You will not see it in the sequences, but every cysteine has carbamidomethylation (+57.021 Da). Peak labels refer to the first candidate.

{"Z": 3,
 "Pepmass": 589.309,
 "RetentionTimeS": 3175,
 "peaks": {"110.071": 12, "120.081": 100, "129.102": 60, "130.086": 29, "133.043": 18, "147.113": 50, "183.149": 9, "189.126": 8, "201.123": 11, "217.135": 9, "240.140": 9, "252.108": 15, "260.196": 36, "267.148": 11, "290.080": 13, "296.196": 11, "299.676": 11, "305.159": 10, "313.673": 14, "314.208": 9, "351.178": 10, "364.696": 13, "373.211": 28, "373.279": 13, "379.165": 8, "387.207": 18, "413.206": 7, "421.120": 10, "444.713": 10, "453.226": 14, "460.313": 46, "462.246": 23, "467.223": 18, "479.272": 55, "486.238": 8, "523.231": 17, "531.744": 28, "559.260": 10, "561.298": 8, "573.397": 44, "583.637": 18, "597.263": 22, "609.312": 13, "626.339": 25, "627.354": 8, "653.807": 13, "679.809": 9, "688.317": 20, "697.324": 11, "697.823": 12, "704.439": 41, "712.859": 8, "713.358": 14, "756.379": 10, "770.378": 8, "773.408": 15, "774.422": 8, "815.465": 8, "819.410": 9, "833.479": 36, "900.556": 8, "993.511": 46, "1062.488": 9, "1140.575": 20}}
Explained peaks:
y(1) 147.113
y(2) 260.196
y(3) 373.279
y(4) 460.313
y(5) 573.397
y(6) 704.439
y(7) 833.479
y(8) 993.511
y(9) 1140.575
y(11)^2 712.859
y(13)^2 819.410
b(4) 479.272
b(4)^2 240.140
b(5) 626.339
b(5)^2 313.673
b(6) 773.408
b(6)^2 387.207
b(7)^2 467.223
b(8) 1062.488
b(8)^2 531.744
b(9)^2 597.263
b(10)^2 653.807
b(11)^2 697.324
y(1)-H2O 129.102
y(1)-NH3 130.086
y(7)-H2O 815.465
b(4)-NH3 462.246
b(5)-NH3 609.312
b(5)-NH3^2 305.159
b(6)-NH3 756.379
b(8)-NH3^2 523.231
b(11)-H2O^2 688.317
prec-NH3^3 583.637
internal LS 201.123
internal NH 252.108
internal CE 290.080
internal LSL-H2O 296.196
internal LSL 314.208
internal VNH 351.178
internal CEM 421.120
immonium H 110.071
immonium F 120.081
immonium C(cam) 133.043
b(11)^2 M+1 697.823
Interpretation: KVNHFFCEMLSLLK
Estimated confidence: 0.99
Modified residues: only the fixed ones | Formula: C81H128N20O20S2 | Precursor neutral mass: 1764.905 Da | Stretches of unproven order: V2-N3

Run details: Peptide fragmentation: HCD. No biological sample was used; the peptides were synthesised.